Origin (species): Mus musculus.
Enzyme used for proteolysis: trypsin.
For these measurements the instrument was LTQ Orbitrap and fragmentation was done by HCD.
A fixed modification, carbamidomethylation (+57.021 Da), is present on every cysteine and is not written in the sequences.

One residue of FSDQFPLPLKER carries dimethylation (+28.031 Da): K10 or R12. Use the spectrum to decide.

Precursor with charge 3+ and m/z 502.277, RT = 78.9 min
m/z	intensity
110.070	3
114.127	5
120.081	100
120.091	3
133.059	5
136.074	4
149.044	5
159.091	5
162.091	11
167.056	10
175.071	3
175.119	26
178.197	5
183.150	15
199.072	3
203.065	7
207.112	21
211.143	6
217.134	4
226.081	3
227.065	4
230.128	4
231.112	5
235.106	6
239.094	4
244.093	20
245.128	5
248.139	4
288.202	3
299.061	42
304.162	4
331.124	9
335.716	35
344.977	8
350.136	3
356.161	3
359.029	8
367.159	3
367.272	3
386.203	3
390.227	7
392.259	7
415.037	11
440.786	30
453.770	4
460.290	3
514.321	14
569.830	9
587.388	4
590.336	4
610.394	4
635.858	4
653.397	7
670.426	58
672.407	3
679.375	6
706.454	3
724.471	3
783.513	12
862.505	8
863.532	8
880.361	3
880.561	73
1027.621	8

K10 carries the modification: FSDQFPLPLK(me2)ER. The signal assigned to y(1) at 175.119 and y(2) at 304.162 is compatible with K10 and not with R12.

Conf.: 90%
Annotated peaks: imm(F) 120.081 | int(SD-CO) 175.071 | y(1) 175.119 | int(PL-CO) 183.150 | int(SD) 203.065 | a(2) 207.112 | int(PL) 211.143 | int(FP-CO) 217.134 | b(2) 235.106 | int(DQ) 244.093 | int(FP) 245.128 | y(2) 304.162 | int(SDQ) 331.124 | y(5)++ 335.716 | b(3) 350.136 | int(PLK(me2)) 367.272 | y(6)++ 392.259 | y(7)++ 440.786 | y(3) 460.290 | y(8)++ 514.321 | y(9)-NH3++ 569.830 | y(10)++ 635.858 | y(5)-NH3 653.397 | y(5) 670.426 | y(11)++ 679.375 | int(PLPLK(me2)E) 706.454 | y(6) 783.513 | y(7)-NH3 863.532 | y(7) 880.561 | y(8) 1027.621